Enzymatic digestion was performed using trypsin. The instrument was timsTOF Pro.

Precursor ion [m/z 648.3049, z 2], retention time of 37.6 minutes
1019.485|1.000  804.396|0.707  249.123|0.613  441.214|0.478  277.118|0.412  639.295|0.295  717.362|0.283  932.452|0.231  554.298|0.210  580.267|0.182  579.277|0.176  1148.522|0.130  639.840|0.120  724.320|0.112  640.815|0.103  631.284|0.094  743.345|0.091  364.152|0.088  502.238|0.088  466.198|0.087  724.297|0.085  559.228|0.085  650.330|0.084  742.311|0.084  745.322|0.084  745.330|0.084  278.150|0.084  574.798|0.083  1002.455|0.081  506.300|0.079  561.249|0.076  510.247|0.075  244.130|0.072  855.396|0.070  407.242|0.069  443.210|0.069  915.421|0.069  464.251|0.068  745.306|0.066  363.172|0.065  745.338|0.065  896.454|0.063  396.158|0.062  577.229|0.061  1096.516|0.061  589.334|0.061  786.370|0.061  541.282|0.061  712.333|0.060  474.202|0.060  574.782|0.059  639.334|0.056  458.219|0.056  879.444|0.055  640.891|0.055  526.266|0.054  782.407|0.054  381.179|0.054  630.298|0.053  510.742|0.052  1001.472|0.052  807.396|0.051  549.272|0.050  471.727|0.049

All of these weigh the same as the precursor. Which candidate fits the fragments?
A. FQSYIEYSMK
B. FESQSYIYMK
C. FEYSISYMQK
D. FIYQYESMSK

Candidate B. The counts of b and y ions that match are 4 for A, 13 for B, 4 for C and 1 for D.

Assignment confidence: 99%
Fragment matches:
249.123: a2
277.118: b2
278.150: y2
364.152: b3
441.214: y3
458.219: y7-NH3++
474.202: b4-H2O
510.247: y8++
554.298: y4
639.295: precursor-H2O++
717.362: y5
724.297: b6-H2O
742.311: b6
804.396: y6
855.396: b7
915.421: y7-NH3
932.452: y7
1001.472: y8-H2O
1002.455: y8-NH3
1019.485: y8
1148.522: y9